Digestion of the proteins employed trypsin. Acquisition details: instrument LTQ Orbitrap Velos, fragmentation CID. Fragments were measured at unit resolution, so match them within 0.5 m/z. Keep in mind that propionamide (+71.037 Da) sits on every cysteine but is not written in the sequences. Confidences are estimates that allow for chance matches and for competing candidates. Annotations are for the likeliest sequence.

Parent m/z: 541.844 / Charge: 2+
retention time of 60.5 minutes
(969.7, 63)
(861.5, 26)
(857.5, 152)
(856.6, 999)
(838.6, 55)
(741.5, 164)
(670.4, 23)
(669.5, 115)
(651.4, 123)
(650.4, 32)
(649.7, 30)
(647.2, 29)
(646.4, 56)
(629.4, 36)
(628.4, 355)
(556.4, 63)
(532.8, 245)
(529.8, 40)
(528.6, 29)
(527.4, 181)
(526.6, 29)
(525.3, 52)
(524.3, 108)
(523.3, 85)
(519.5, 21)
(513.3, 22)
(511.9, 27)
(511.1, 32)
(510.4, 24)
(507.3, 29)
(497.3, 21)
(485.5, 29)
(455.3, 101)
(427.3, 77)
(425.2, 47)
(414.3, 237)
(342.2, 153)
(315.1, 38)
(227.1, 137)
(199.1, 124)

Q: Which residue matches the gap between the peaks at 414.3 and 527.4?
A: The match is leucine or isoleucine (L/I): gap 113.1, residue mass 113.1.

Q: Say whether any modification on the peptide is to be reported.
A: No, none to report.

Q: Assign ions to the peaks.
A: a_2 199.1, b_2 227.1, b_3 342.2, y_4 414.3, a_4 427.3, b_4 455.3, y_9++ 485.5, y_5-NH3 510.4, y_5 527.4, y_5 13C 528.6, p-H2O++ 532.8, b_5 556.4, y_6 628.4, y_6 13C 629.4, b_6-H2O 651.4, b_6 669.5, b_6 13C 670.4, y_7 741.5, y_8-H2O 838.6, y_8 856.6, y_8 13C 857.5, b_8-H2O 861.5, y_9 969.7

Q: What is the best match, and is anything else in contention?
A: {"ILDLTIPIGK": "99%"}